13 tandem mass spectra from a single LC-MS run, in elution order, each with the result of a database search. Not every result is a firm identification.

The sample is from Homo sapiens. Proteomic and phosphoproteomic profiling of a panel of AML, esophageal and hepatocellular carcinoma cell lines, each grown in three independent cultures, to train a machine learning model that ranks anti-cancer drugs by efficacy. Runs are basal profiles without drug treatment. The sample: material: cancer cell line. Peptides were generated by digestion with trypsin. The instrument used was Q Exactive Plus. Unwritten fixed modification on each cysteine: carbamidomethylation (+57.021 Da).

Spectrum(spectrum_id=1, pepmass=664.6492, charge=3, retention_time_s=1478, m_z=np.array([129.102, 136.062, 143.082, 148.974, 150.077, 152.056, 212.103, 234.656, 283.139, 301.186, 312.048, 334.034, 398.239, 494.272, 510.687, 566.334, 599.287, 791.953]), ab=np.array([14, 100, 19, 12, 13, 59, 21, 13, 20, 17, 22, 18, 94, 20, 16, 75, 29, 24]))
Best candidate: AAS[+79.9663]APAKGT[+79.9663]PGKGATPAPPGK
Confidence: 30%
Lower-ranked matches: AAS[+79.9663]APAKGTPGKGAT[+79.9663]PAPPGK (30%); AASAPAKGT[+79.9663]PGKGAT[+79.9663]PAPPGK (25%)
The doubt is over which residue is modified.
From protein: Treacle protein (TCOF1, Q13428); Residues: 302-322
Fragment annotation (best match):
129.102: y1-H2O+
143.082: b2+
212.103: b3-H3PO4+
283.139: b4-H3PO4+
301.186: y3+
398.239: y4+
566.334: y6+

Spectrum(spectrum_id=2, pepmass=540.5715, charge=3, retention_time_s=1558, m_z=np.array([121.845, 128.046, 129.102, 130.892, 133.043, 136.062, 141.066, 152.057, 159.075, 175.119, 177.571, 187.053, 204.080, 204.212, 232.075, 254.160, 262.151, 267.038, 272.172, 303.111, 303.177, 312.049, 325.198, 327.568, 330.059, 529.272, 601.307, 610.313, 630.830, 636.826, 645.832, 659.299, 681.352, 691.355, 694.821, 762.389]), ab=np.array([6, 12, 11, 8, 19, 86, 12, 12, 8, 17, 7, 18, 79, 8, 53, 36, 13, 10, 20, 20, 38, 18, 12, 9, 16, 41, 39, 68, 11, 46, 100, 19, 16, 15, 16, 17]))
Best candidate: CAAPRPPSSS[+79.9663]PEQR
Confidence: 65%
Lower-ranked matches: CAAPRPPSS[+79.9663]SPEQR (20%); CAAPRPPS[+79.9663]SSPEQR (5%)
The doubt is over which residue is modified.
From protein: Serine/threonine-protein phosphatase 6 regulatory subunit 3 (PPP6R3, Q5H9R7); Residues: 844-857
Fragment annotation (best match):
133.043: a1+
175.119: y1+
204.080: a2+
232.075: b2+
254.160: int(PR)
303.111: b3+
303.177: y2+
325.198: int(APR)
529.272: y4+
610.313: y11-H3PO4++
645.832: y12-H3PO4++
659.299: y11++
681.352: y13-H3PO4++
694.821: y12++

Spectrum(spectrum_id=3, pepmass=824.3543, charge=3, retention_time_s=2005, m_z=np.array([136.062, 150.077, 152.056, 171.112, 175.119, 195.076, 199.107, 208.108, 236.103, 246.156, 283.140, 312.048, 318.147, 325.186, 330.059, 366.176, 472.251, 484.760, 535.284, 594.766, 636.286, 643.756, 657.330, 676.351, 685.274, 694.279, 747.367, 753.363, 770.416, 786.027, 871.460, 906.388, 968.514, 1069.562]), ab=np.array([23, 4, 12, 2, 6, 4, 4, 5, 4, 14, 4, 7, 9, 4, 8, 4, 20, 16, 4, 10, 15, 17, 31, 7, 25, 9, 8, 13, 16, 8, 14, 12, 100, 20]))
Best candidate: SS[+79.9663]PVNNHHS[+79.9663]PGQTPTLGQPEAR
Confidence: 65%
Lower-ranked matches: S[+79.9663]SPVNNHHS[+79.9663]PGQTPTLGQPEAR (15%); S[+79.9663]S[+79.9663]PVNNHHSPGQTPTLGQPEAR (10%)
The doubt is over which residue is modified.
Fragment annotation (best match):
171.112: int(LG)
175.119: y1+
199.107: int(TP)
246.156: y2+
283.140: int(PGQ)
472.251: y4+
484.760: y9++
535.284: y10++
657.330: y6+
676.351: y13++
770.416: y7+
871.460: y8+
968.514: y9+
1069.562: y10+

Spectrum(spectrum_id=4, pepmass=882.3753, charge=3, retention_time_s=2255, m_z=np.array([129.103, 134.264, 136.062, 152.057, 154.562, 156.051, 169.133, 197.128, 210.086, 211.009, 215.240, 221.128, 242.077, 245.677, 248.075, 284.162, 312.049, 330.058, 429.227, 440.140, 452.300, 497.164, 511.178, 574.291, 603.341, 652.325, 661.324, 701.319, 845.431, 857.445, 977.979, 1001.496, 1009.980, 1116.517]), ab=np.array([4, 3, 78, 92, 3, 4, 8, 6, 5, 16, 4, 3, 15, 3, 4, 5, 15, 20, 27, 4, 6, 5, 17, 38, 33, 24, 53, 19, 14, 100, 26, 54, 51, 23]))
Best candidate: ASS[+79.9663]DGEGTM[+15.9949]SRPASVDGSPVSPSTNR
Confidence: 35%
Lower-ranked matches: AS[+79.9663]SDGEGTM[+15.9949]SRPASVDGSPVSPSTNR (25%)
The doubt is over which residue is modified.
Fragment annotation (best match):
169.133: int(PV-CO)
197.128: int(PV)
429.227: y8++
574.291: y5+
661.324: y6+
857.445: y8+
977.979: y20-CH4SO++
1001.496: y10+
1009.980: y20++
1116.517: y11+

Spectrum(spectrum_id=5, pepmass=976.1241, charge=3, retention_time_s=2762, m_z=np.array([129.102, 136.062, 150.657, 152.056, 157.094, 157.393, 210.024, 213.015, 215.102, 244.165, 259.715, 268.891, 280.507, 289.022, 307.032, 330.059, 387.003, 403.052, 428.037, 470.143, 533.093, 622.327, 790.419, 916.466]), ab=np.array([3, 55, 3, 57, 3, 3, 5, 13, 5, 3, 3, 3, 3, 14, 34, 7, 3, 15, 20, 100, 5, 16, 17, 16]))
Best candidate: VDEGAGDSAAVASGGAQTLALAGS[+79.9663]PAPSGHPK
Confidence: 55%
Fragment annotation:
129.102: y1-H2O+
215.102: b2+
244.165: y2+
622.327: y6+
790.419: y8+
916.466: y10-H3PO4+

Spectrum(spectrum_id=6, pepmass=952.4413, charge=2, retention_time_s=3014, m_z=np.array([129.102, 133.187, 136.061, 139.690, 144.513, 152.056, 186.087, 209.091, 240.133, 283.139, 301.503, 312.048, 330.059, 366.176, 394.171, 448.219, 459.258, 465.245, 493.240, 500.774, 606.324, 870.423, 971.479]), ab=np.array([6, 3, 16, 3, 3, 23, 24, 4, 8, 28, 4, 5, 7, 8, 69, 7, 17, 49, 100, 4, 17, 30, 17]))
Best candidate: [-17.0265]-QPGQVIGATTPSTGS[+79.9663]PTNK
Confidence: 65%
Lower-ranked matches: [-17.0265]-QPGQVIGATTPS[+79.9663]TGSPTNK (15%); [-17.0265]-QPGQVIGATTPST[+79.9663]GSPTNK (10%)
The doubt is over which residue is modified.
From protein: YEATS domain-containing protein 2 (YEATS2, Q9ULM3); Residues: 505-523
Fragment annotation (best match):
129.102: y1-H2O+
186.087: int(GQ)
209.091: b2+
283.139: int(PGQ)
366.176: a4+
394.171: b4+
459.258: y4+
465.245: a5+
493.240: b5+
606.324: b6+
870.423: y9-H3PO4+
971.479: y10-H3PO4+

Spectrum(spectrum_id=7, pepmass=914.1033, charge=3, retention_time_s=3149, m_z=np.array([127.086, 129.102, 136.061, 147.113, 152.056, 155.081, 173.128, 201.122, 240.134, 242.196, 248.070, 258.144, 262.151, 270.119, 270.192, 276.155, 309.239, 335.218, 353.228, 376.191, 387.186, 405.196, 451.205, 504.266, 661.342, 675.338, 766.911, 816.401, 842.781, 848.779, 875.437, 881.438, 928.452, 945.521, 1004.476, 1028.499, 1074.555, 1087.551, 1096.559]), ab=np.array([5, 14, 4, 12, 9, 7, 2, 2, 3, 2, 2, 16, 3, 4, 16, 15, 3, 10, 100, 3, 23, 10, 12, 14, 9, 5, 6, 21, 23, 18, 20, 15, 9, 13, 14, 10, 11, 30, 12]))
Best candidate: RIT[+79.9663]PLSLQTQGS[+79.9663]SHETLNIVEEK
Confidence: 30%
Lower-ranked matches: RIT[+79.9663]PLSLQTQGSS[+79.9663]HETLNIVEEK (30%); RIT[+79.9663]PLS[+79.9663]LQTQGSSHETLNIVEEK (15%); RIT[+79.9663]PLSLQT[+79.9663]QGSSHETLNIVEEK (15%)
The doubt is over which residue is modified.
From protein: Band 4.1-like protein 2 (EPB41L2, O43491); Residues: 671-693
Fragment annotation (best match):
127.086: b2-NH3++
129.102: y1-H2O+
147.113: y1+
173.128: int(LS-CO)
201.122: int(LS)
242.196: a2+
258.144: y2-H2O+
270.192: b2+
276.155: y2+
353.228: b3-H3PO4+
387.186: y3-H2O+
405.196: y3+
451.205: b3+
504.266: y4+
661.342: b5+
881.438: parent-H3PO4+++
945.521: y8+
1074.555: y9+
1096.559: y20-H3PO4++

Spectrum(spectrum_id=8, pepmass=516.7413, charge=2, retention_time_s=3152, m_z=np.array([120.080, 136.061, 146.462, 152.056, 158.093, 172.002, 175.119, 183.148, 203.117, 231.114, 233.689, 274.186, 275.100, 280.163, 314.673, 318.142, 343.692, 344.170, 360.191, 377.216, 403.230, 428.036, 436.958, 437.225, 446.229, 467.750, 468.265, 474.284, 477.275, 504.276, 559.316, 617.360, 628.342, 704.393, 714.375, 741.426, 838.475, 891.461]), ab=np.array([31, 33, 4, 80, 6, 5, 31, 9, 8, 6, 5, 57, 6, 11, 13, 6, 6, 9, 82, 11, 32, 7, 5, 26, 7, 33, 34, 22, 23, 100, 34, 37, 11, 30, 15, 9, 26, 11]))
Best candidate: T[+79.9663]FSLTEVR
Confidence: 99%
Chemical formula: C42H70N11O17P; Explained intensity: 43%; From protein: Chromosome-associated kinesin KIF4A (KIF4A, O95239); Residues: 799-806
Fragment annotation:
120.080: imm F
158.093: y1-NH3+
175.119: y1+
231.114: b2-H3PO4+
274.186: y2+
318.142: b3-H3PO4+
343.692: y6-H2O++
403.230: y3+
467.750: parent-H3PO4++
504.276: y4+
617.360: y5+
704.393: y6+

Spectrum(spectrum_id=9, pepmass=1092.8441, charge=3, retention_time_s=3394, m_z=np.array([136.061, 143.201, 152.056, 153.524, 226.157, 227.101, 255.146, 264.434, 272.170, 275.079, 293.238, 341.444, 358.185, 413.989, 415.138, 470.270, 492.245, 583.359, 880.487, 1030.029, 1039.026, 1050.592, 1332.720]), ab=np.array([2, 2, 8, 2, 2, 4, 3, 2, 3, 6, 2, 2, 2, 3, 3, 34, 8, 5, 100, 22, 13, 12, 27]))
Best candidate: NCVGSSLPEASPPAPEPSS[+79.9663]PNAAVPEAIPTPR
Confidence: 60%
Lower-ranked matches: NCVGSSLPEAS[+79.9663]PPAPEPSSPNAAVPEAIPTPR (15%); NCVGSSLPEASPPAPEPS[+79.9663]SPNAAVPEAIPTPR (10%)
The doubt is over which residue is modified.
Fragment annotation (best match):
227.101: int(PE)
255.146: y2-NH3+
272.170: y2+
275.079: b2+
470.270: y4+
492.245: int(PPAPE)
583.359: y5+
880.487: y8+
1039.026: y21-H3PO4++
1050.592: y10+
1332.720: y13+

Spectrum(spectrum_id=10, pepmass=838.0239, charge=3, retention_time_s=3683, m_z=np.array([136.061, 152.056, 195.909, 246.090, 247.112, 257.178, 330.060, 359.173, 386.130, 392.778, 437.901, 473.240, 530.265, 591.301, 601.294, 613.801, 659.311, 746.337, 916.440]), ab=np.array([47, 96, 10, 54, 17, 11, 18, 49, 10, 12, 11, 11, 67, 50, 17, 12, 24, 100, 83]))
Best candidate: TLRFS[+79.9663]LCS[+79.9663]DNLEGISEGPSNR
Confidence: 40%
Lower-ranked matches: T[+79.9663]LRFS[+79.9663]LCSDNLEGISEGPSNR (25%); T[+79.9663]LRFSLCS[+79.9663]DNLEGISEGPSNR (20%)
The doubt is over which residue is modified.
From protein: GTPase-activating protein and VPS9 domain-containing protein 1 (GAPVD1, Q14C86); Residues: 562-582
Fragment annotation (best match):
473.240: y4+
530.265: y5+
659.311: y6+
746.337: y7+
916.440: y9+

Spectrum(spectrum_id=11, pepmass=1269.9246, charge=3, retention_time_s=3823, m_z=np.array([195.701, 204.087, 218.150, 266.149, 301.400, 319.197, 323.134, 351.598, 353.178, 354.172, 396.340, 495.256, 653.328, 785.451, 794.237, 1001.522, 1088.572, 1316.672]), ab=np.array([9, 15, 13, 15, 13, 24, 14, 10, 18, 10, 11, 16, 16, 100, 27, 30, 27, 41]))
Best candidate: unknown

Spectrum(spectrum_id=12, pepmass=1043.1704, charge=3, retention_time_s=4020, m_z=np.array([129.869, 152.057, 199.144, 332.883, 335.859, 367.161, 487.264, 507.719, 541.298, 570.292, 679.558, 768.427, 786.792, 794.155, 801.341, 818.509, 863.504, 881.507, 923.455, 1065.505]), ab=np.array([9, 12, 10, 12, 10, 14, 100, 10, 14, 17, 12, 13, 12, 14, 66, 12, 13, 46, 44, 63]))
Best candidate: VVLGDGVQLPPGDYSTT[+79.9663]PGGTLFSTTPGGTR
Confidence: 30%
Lower-ranked matches: VVLGDGVQLPPGDY[+79.9663]STTPGGTLFSTTPGGTR (10%); VVLGDGVQLPPGDYST[+79.9663]TPGGTLFSTTPGGTR (5%)
The doubt is over which residue is modified.
Fragment annotation (best match):
199.144: b2+
367.161: int(PPGD)
487.264: y5+
541.298: b6+
570.292: y6-H2O+
768.427: b8+
863.504: b9-H2O+
881.507: b9+
923.455: y9+

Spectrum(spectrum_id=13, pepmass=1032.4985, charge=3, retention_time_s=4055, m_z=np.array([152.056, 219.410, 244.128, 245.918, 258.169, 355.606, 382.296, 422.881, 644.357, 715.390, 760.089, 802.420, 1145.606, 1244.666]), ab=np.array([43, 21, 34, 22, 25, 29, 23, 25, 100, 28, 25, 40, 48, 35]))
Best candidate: DS[+79.9663]ELKT[+79.9663]PPSVGPPSVTVVTLESAPSALEK
Confidence: 20%
Lower-ranked matches: DSELKT[+79.9663]PPS[+79.9663]VGPPSVTVVTLESAPSALEK (15%); DSELKT[+79.9663]PPSVGPPS[+79.9663]VTVVTLESAPSALEK (10%)
The doubt is over which residue is modified.
Fragment annotation (best match):
244.128: int(SVG)
644.357: y6+
715.390: y7+
802.420: y8+
1145.606: y11+
1244.666: y12+